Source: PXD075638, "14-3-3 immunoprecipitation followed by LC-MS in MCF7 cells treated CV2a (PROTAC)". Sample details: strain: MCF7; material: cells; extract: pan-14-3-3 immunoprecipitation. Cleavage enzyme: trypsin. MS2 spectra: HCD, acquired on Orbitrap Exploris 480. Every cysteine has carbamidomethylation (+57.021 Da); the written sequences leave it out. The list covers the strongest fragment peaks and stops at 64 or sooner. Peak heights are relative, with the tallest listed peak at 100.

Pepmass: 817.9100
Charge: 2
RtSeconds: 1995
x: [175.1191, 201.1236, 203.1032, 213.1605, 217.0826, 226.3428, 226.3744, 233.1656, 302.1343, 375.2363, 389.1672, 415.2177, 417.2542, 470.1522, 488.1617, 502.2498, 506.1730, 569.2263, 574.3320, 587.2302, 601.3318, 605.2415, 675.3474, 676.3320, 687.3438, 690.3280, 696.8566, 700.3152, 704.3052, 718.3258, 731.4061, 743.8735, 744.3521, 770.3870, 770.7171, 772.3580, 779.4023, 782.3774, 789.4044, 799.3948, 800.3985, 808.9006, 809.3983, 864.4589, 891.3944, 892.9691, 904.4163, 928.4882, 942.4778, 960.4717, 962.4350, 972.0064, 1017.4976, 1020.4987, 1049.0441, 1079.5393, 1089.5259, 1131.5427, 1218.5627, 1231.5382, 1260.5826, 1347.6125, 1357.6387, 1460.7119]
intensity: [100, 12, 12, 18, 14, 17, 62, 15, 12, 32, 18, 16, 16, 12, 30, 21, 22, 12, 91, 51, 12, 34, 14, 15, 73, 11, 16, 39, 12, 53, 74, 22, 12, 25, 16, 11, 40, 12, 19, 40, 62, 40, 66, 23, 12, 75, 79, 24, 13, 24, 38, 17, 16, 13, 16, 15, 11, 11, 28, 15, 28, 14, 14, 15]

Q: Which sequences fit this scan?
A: LFREENDINESIR (0.99)

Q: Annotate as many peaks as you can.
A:
m/z 175.12: y1
m/z 375.24: y3
m/z 731.41: y6
m/z 960.47: y8
m/z 1089.53: y9
m/z 1218.56: y10
m/z 417.25: b3
m/z 675.35: b5
m/z 789.40: b6
m/z 904.42: b7
m/z 1017.50: b8
m/z 1131.54: b9
m/z 1260.58: b10
m/z 1347.61: b11
m/z 1460.71: b12
m/z 942.48: y8-H2O
m/z 1357.64: y11-NH3
m/z 772.36: b6-NH3
m/z 233.17: a2
m/z 808.90: p-H2O(2+)
m/z 809.40: p-NH3(2+)
m/z 488.16: internal EEND

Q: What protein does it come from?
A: Unconventional myosin-Vc (MYO5C, Q9NQX4), residues 1186 to 1198.